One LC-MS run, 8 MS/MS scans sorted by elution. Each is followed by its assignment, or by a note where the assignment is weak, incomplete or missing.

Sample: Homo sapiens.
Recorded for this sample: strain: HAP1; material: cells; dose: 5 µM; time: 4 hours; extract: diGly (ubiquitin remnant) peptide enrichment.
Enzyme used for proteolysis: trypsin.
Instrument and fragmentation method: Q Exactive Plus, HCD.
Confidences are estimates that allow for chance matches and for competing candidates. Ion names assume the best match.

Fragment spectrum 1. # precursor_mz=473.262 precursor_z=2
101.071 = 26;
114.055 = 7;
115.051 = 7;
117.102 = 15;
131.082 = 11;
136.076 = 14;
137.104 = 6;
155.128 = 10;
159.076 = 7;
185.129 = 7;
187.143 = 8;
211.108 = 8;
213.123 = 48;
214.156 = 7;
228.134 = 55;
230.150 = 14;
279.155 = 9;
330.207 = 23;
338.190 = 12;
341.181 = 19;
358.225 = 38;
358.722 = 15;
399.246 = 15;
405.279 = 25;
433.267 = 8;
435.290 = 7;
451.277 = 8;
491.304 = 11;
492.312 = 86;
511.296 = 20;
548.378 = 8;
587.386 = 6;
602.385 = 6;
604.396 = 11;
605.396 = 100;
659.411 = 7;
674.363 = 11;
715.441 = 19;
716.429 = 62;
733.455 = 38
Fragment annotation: 155.128: y(1) | 511.296: y(5) | 674.363: y(6) | 159.076: b(2) | 131.082: a(2) | 136.076: Imm-Y
Shortlist:
  SAIYPTSAK[+8.0142] 50%
Precursor neutral mass: 944.509 Da

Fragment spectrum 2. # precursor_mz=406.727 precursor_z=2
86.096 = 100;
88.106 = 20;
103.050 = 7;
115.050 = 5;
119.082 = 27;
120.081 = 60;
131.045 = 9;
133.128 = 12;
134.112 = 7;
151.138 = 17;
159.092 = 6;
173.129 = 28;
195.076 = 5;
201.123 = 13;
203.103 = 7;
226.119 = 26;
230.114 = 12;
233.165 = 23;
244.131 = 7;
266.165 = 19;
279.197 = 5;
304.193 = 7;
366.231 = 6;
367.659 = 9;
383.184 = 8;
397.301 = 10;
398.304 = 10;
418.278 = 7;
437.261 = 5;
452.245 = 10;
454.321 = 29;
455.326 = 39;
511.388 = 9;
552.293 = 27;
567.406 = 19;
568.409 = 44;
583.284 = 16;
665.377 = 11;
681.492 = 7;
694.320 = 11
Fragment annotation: 151.138: y(1) | 279.197: y(3) | 366.231: y(4) | 437.261: y(5) | 552.293: y(6) | 665.377: y(7) | 133.128: y(1)-H2O | 134.112: y(1)-NH3 | 233.165: a(2) | 86.096: Imm-L/I | 120.081: Imm-F
Shortlist:
  FLDASGAK[+4.0251] 98%
Monoisotopic mass: 811.4378 Da
Matched intensity: 39%
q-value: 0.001
Precursor neutral mass: 811.439 Da

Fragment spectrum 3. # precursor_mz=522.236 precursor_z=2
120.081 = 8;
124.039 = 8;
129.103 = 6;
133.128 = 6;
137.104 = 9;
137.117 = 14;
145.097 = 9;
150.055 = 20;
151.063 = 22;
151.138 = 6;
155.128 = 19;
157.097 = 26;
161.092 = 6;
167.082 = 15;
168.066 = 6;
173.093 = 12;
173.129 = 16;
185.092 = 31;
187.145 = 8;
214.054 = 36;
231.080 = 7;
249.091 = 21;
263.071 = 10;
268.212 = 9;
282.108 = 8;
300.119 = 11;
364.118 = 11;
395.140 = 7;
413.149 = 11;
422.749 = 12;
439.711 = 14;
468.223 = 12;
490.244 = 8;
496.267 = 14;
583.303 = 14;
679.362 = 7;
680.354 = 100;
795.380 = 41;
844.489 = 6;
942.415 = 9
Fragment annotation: 155.128: y(1) | 268.212: y(2) | 496.267: y(3) | 583.303: y(4) | 680.354: y(5) | 795.380: y(6) | 942.415: y(7) | 249.091: b(2) | 364.118: b(3) | 137.117: y(1)-H2O | 185.092: b(2)-CH4SO | 231.080: b(2)-H2O | 300.119: b(3)-CH4SO | 395.140: internal-PSC[+125.0477]-H2O | 413.149: internal-PSC[+125.0477]
Shortlist:
  TM[+15.9949]DPSC[+125.0477]LK[+8.0142] 90%
Precursor neutral mass: 1042.457 Da

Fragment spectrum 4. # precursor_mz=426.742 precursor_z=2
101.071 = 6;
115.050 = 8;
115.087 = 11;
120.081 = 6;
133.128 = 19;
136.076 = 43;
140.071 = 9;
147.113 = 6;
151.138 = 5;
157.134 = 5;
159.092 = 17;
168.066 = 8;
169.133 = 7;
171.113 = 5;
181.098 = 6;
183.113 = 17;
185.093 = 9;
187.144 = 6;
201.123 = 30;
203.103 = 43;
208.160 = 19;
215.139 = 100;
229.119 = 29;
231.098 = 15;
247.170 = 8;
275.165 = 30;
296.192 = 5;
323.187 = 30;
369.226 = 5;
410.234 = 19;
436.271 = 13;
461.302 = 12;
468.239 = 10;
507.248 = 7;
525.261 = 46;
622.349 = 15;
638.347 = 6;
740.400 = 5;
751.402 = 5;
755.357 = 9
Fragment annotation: no assignments
Shortlist: no reliable match
Precursor neutral mass: 851.469 Da

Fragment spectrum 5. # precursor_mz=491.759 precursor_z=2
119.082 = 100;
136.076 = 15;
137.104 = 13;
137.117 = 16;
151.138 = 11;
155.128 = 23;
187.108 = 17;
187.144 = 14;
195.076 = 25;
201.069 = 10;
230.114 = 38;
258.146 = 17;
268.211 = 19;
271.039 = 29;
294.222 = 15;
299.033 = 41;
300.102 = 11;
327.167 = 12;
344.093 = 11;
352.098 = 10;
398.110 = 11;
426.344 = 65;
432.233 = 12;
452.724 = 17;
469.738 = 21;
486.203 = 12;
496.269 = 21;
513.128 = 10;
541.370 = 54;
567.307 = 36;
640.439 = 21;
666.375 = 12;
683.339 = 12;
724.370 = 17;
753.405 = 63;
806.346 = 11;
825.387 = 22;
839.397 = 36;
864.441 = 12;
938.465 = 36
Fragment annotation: 155.128: y(1) | 268.211: y(2) | 496.269: y(3) | 567.307: y(4) | 666.375: y(5) | 753.405: y(6) | 230.114: b(2) | 137.117: y(1)-H2O | 864.441: y(7)-NH3 | 432.233: y(7)-H2O^2+ | 258.146: internal-SVA | 486.203: internal-SVAC[+125.0477]
Shortlist:
  TQSVAC[+125.0477]IK[+8.0142] 90%
Precursor neutral mass: 981.503 Da

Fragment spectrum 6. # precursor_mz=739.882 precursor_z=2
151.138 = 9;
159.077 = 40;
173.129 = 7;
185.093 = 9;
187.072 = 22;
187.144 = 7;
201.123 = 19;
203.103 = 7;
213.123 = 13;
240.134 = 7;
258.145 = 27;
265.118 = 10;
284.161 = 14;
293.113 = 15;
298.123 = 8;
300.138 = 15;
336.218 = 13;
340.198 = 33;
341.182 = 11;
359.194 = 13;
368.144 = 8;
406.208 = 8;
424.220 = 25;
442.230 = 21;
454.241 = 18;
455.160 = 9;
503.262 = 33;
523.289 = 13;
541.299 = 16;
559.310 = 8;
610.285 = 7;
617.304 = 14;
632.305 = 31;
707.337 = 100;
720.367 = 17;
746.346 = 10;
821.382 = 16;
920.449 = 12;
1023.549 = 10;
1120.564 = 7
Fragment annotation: 368.144: y(3) | 610.285: y(4) | 707.337: y(5) | 821.382: y(6) | 920.449: y(7) | 1120.564: y(9) | 159.077: b(2) | 258.145: b(3) | 359.194: b(4) | 559.310: b(6) | 187.072: y(2)-H2O | 240.134: b(3)-H2O | 341.182: b(4)-H2O | 442.230: b(5)-H2O | 541.299: b(6)-H2O | 173.129: internal-VT-CO | 185.093: internal-TT-H2O | 201.123: internal-VT | 203.103: internal-TT | 265.118: internal-YE-CO | 293.113: internal-YE | 340.198: internal-PK[+114.0429] | 406.208: internal-K[+114.0429]Y | 454.241: internal-NPK[+114.0429] | 503.262: internal-PK[+114.0429]Y | 617.304: internal-NPK[+114.0429]Y | 632.305: internal-PK[+114.0429]YE
Shortlist:
  SAVTTVVNPK[+114.0429]YEG 99%
Monoisotopic mass: 1477.7413 Da
Matched intensity: 76%
Precursor neutral mass: 1477.749 Da

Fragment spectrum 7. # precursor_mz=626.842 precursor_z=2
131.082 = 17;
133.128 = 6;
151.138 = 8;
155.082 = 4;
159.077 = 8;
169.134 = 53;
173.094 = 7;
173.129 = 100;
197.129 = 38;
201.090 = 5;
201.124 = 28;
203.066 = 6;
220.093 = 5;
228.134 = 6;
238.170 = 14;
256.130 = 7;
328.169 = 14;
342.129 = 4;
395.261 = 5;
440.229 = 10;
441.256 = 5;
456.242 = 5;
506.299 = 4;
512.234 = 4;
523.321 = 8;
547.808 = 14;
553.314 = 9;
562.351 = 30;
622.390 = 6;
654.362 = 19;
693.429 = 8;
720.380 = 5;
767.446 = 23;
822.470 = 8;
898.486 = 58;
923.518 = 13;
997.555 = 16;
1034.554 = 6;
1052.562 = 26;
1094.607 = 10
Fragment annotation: 151.138: y(1) | 238.170: y(2) | 440.229: y(4) | 553.314: y(5) | 654.362: y(6) | 767.446: y(7) | 898.486: y(8) | 997.555: y(9) | 1094.607: y(10) | 547.808: y(10)^2+ | 159.077: b(2) | 256.130: b(3) | 133.128: y(1)-H2O | 131.082: a(2) | 228.134: a(3) | 328.169: internal-PVM | 441.256: internal-PVML
Shortlist:
  SAPVMLTLSDSK[+4.0251] 99%
Monoisotopic mass: 1251.6682 Da
Matched intensity: 39%
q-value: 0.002
Precursor neutral mass: 1251.669 Da

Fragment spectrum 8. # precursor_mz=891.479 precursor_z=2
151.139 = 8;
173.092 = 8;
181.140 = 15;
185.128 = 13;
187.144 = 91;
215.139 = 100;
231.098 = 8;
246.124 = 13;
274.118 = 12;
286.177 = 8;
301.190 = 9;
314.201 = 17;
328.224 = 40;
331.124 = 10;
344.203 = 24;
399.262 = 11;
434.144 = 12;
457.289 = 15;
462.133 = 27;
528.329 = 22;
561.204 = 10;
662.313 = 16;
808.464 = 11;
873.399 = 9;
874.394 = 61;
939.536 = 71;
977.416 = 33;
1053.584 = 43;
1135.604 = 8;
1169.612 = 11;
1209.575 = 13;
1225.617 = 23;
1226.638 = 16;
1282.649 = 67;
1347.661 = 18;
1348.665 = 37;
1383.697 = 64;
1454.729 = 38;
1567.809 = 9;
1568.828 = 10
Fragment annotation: 181.140: y(1) | 344.203: y(2) | 457.289: y(3) | 528.329: y(4) | 939.536: y(8) | 1053.584: y(9) | 1225.617: y(11) | 1282.649: y(12) | 1383.697: y(13) | 1454.729: y(14) | 1567.809: y(15) | 215.139: b(2) | 328.224: b(3) | 399.262: b(4) | 187.144: a(2) | 173.092: internal-AT | 185.128: internal-LA | 286.177: internal-LAT | 331.124: internal-TGGD
Shortlist:
  TLLATGGDNPNSLAIYR[+6.0201] 99%
Monoisotopic mass: 1780.9415 Da
Matched intensity: 65%
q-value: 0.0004
Precursor neutral mass: 1780.943 Da